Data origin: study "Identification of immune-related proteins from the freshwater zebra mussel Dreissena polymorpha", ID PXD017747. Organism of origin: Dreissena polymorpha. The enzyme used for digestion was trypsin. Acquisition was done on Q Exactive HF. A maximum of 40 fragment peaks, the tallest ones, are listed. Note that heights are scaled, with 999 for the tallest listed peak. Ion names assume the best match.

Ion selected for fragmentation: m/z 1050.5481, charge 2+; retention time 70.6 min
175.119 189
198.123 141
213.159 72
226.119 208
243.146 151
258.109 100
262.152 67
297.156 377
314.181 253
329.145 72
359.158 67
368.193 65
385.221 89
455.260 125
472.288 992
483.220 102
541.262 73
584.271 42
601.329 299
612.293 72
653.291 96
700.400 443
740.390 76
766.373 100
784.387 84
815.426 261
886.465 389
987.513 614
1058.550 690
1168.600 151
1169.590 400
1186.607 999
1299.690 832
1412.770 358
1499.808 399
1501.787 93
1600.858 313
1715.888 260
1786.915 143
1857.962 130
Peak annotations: 175.119 (y1+) | 226.119 (b2-NH3+) | 243.146 (b2+) | 258.109 (int AAD) | 262.152 (y2+) | 297.156 (b3-NH3+) | 314.181 (b3+) | 329.145 (int AAAD) | 359.158 (int AADT) | 368.193 (b4-NH3+) | 385.221 (b4+) | 455.260 (y4-NH3+) | 472.288 (y4+) | 483.220 (b5-NH3+) | 584.271 (b6-NH3+) | 601.329 (y5+) | 700.400 (y6+) | 784.387 (b8-NH3+) | 815.426 (y7+) | 886.465 (y8+) | 987.513 (y9+) | 1058.550 (y10+) | 1168.600 (y11-H2O+) | 1169.590 (y11-NH3+) | 1186.607 (y11+) | 1299.690 (y12+) | 1412.770 (y13+) | 1499.808 (y14+) | 1600.858 (y15+) | 1715.888 (y16+) | 1786.915 (y17+) | 1857.962 (y18+)
Call: [Carbamyl]-KAAADTSLIQATADVEPLSR
Probability: 70%
Also possible: K[Carbamyl]AAADTSLIQATADVEPLSR (confidence 20%)
Species: Dreissena polymorpha
Observed mass: 2099.082 Da